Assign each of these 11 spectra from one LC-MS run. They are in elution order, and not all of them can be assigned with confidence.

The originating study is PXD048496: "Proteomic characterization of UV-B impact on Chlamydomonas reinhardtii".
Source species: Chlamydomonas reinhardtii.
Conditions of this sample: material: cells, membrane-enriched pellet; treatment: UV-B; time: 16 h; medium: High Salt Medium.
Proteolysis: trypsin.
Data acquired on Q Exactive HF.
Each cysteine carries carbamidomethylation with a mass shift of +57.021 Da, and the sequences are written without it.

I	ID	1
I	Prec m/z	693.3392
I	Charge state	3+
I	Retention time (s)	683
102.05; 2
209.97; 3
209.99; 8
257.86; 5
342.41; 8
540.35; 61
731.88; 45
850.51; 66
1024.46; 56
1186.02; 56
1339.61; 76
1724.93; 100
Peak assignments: 540.35 y5, 850.51 y9, 731.88 y15++, 102.05 imm. E
Proposed peptide: GAEQTEPGAEEEPAAAPPAKK (tentative, 60%)

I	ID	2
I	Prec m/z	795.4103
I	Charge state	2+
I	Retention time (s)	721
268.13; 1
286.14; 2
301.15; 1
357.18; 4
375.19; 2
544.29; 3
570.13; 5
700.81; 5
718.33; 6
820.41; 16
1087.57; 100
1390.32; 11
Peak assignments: 820.41 y10, 1087.57 y13 +PAV, 544.29 y13++, 375.19 b4, 286.14 b3-H2O, 357.18 b4-H2O, 301.15 internal TAQ
Proposed peptide: TTTAQPAVSAASSGAAAK (tentative, 60%)

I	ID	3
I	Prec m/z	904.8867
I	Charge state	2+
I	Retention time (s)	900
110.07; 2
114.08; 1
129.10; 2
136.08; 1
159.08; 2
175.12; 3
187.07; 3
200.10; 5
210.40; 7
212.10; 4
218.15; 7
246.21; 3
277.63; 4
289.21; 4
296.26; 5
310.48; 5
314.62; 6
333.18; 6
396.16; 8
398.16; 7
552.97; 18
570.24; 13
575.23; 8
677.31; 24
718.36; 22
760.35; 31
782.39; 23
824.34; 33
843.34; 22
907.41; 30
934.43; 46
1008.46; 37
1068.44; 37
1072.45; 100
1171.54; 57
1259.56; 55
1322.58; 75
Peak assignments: 218.15 y2 +AK, 333.18 y3 +D, 677.31 y6 +SQE, 824.34 y7 +M(+15.99), 1072.45 y9 +TF, 200.10 b3 +AGA, 129.10 y1-H2O, 760.35 y7-CH4SO, 907.41 y8-CH4SO, 1008.46 y9-CH4SO, 1171.54 y10-CH4SO, 136.08 imm. Y
Proposed peptide: AGATGESYTFM(+15.99)SQEDAK (good, 90%)
Modifications: oxidation on M11
Protein's organism: Chlamydomonas reinhardtii

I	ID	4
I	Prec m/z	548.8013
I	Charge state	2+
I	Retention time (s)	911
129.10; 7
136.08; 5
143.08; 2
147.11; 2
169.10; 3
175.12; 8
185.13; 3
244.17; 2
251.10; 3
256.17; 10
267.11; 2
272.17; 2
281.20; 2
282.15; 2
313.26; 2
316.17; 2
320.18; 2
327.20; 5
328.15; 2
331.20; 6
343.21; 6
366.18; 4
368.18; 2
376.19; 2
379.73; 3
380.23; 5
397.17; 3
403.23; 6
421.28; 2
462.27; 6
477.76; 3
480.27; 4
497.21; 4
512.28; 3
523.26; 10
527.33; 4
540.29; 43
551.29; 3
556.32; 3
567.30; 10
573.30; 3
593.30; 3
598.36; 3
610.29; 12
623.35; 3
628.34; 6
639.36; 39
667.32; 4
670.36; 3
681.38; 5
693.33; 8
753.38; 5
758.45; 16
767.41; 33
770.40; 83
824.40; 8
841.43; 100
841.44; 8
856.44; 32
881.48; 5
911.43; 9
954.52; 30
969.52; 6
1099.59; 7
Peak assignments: 175.12 y1 +R, 403.23 y3 +EV, 540.29 y4 +H, 639.36 y5 +V, 320.18 y5++, 770.40 y6 +M, 841.43 y7 +A, 954.52 y8 +L, 477.76 y8++, 143.08 b2 +AA, 256.17 b3 +L, 327.20 b4 +A, 523.26 y4-NH3, 753.38 y6-NH3, 185.13 internal AL, 267.11 internal HE, 316.17 internal LAM, 366.18 internal VHE
Proposed peptide: AALAMVHEVR (firm, 99%)
Modifications: none

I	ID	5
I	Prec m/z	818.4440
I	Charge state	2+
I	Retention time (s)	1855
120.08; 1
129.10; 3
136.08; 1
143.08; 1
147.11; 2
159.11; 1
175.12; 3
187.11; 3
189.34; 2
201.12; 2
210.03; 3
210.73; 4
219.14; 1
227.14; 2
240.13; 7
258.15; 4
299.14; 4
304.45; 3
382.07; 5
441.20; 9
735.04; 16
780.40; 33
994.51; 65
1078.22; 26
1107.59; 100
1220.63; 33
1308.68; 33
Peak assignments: 147.11 y1 +K, 780.40 y7, 994.51 y9 +DV, 1107.59 y10 +L, 187.11 b2 +VS, 258.15 b3 +A, 129.10 y1-H2O, 240.13 b3-H2O, 159.11 a2, 143.08 internal AA, 201.12 internal SL
Proposed peptide: VSAASLLDVSTTTDKK (good, 90%)
Modifications: none
Protein's organism: Chlamydomonas reinhardtii

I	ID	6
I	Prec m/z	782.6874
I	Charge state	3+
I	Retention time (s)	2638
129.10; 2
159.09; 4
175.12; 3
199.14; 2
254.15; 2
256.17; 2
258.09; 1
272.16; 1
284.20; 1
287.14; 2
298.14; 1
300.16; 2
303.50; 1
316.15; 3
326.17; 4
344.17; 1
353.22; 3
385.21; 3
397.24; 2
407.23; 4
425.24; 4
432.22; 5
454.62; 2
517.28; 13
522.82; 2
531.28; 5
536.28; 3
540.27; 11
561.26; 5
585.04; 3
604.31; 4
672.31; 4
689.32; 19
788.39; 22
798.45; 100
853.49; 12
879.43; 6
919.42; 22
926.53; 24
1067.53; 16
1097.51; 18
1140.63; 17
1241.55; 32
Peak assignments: 175.12 y1 +R, 432.22 y3 +QE, 561.26 y4 +E, 689.32 y5 +Q, 788.39 y6 +V, 919.42 y7 +M, 300.16 b3 +IGE, 536.28 b5 +VH, 1241.55 b12, 287.14 y2-NH3, 159.09 imm. W
Proposed peptide: IGEVHEGTATMDWMVQEQER (good, 90%)
Modifications: none
Protein's organism: Chlamydomonas reinhardtii
Looks chimeric with: VVGEITSGAFSPCLK, 2+, precursor 782.90. Ions: 199.14 b2, 385.21 b4, 517.28 y4, 604.31 y5, 879.43 y8

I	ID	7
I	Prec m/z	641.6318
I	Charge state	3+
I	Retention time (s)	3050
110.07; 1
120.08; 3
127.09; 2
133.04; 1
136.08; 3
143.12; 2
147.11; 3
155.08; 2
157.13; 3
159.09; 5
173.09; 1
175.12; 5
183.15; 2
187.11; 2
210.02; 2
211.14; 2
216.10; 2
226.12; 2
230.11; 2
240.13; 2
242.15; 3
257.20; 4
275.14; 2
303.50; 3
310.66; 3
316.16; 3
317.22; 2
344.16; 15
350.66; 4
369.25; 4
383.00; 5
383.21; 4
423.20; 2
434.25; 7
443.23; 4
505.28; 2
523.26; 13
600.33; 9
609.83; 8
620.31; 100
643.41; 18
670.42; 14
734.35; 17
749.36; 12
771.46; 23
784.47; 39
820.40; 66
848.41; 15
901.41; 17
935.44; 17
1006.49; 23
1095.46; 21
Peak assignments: 175.12 y1 +R, 523.26 y5, 620.31 y6 +P, 310.66 y6++, 734.35 y7 +N, 848.41 y8 +N, 935.44 y9 +S, 1095.46 y10 +C, 157.13 a2, 230.11 internal ASA, 120.08 imm. F, 133.04 imm. C(cam), 159.09 imm. W
Proposed peptide: LAWDASAICSNNPSFGGR (good, 90%)
Modifications: only the fixed ones
Protein's organism: Chlamydomonas reinhardtii

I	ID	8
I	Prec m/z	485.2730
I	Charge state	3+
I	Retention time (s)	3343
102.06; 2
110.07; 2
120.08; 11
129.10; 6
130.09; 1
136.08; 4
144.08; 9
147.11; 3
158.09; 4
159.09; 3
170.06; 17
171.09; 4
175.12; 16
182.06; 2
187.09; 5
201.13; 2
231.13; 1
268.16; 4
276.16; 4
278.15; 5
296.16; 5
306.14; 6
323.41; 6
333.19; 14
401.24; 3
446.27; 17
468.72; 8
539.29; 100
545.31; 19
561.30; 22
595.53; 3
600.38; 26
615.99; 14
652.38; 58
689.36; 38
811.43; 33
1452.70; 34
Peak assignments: 175.12 y1 +R, 333.19 y3 +AS, 446.27 y4 +I, 561.30 y5 +D, 689.36 y6 +Q, 539.29 b5, 652.38 b6 +L, 158.09 y1-NH3, 268.16 internal LGP
Proposed peptide: RLGPDLLQDIASR (good, 90%)
Modifications: none

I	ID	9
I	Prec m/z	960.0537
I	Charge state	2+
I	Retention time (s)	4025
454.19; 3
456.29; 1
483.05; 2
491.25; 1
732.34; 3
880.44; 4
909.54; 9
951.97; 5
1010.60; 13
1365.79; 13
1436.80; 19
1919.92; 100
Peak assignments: 456.29 y4, 1010.60 y10, 1365.79 y14, 1436.80 y15 +A
Proposed peptide: LAAAGVAGGQLPASSVLPALR (tentative, 60%)

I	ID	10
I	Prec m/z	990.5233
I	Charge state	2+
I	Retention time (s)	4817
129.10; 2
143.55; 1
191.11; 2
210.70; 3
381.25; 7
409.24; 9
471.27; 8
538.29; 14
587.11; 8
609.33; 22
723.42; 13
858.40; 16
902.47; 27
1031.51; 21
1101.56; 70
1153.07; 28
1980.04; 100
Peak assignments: 902.47 y8, 1031.51 y9 +E, 409.24 b4, 538.29 b5 +E, 609.33 b6 +A, 129.10 y1-H2O, 381.25 a4, 1980.04 parent
Proposed peptide: (-17.03)-QALLEALVQEPDRNVSSK (good, 90%)
Modifications: cyclisation to pyroglutamate on the N-terminus
Protein's organism: Chlamydomonas reinhardtii

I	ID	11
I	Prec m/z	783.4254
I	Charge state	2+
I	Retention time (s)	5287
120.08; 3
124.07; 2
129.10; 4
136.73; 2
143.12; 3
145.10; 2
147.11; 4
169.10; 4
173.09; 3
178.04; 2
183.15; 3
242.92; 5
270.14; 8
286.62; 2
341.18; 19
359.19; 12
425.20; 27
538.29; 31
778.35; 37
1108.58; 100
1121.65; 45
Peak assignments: 147.11 y1 +K, 425.20 y3 +YD, 538.29 y4 +I, 1108.58 y10, 359.19 b4, 129.10 y1-H2O, 169.10 b2-H2O, 270.14 b3-H2O, 341.18 b4-H2O, 145.10 internal TA-CO, 173.09 internal TA
Proposed peptide: VSTAVSDLAALIYDK (good, 90%)
Modifications: none
Protein's organism: Chlamydomonas reinhardtii